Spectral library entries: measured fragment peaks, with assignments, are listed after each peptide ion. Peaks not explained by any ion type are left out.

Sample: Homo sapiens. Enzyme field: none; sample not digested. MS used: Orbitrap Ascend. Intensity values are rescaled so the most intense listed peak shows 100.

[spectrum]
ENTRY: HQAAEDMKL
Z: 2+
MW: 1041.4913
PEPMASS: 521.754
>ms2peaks
x=110.071 y=22.8 imm(H) | x=249.098 y=8.2 b2-NH3 | x=260.197 y=11.2 y2 | x=266.125 y=17.7 b2 | x=391.237 y=12.5 y3 | x=652.269 y=38.1 b6 |
x=777.378 y=18.0 y7 | x=783.310 y=39.9 b7 | x=888.413 y=6.2 y8-NH3 | x=905.444 y=10.3 y8 | x=1042.500 y=100.0 prec
Assignment confidence: 99%

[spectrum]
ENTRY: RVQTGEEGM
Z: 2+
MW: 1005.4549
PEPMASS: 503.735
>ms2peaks
x=150.058 y=30.5 y1 | x=207.080 y=26.0 y2 | x=384.235 y=13.2 b3 | x=485.283 y=11.5 b4 | x=542.304 y=13.3 b5 | x=654.321 y=8.1 b6-NH3 |
x=671.347 y=55.1 b6 | x=772.393 y=16.1 a7 | x=800.391 y=100.0 b7 | x=839.404 y=9.2 b8-H2O | x=857.411 y=91.9 b8
Assignment confidence: 99%